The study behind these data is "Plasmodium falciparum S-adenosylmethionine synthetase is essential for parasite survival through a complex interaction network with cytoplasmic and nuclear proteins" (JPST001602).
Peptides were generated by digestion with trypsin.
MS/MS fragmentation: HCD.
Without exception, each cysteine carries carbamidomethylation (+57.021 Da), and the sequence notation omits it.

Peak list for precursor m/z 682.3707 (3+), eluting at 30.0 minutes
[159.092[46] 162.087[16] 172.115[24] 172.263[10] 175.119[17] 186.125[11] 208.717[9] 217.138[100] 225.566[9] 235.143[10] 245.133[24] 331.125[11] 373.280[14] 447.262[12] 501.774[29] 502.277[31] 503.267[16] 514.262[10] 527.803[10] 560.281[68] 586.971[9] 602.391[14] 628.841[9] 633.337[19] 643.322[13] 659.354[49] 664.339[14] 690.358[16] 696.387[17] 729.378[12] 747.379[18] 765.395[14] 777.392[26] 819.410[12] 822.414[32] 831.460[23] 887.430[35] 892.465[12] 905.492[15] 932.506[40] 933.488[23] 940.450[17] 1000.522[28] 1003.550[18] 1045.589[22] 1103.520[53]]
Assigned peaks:
- y3 +ILK, 373.280
- y6 +GAT, 602.391
- y8 +ND, 831.460
- y9 +T, 932.506
- y10 +I, 1045.589
- b2 +MI, 245.133
- b9, 887.430
- b10 +I, 1000.522
- b16-H2O^2, 777.392
- a2, 217.138
- int TND, 331.125
Ranking: {"MIEDGKGGVIITNDGATILK": 0.90}
Chemical formula: C88H153N23O30S; Calculated mass: 2044.0874 Da; Precursor mass error: +1.4 ppm; Intensity explained: 33%; Bond coverage: 7 of 19; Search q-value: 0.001; Residues whose order the peaks leave open: M1-I2, E3-V9, N13-D14, G15-T17, I18-K20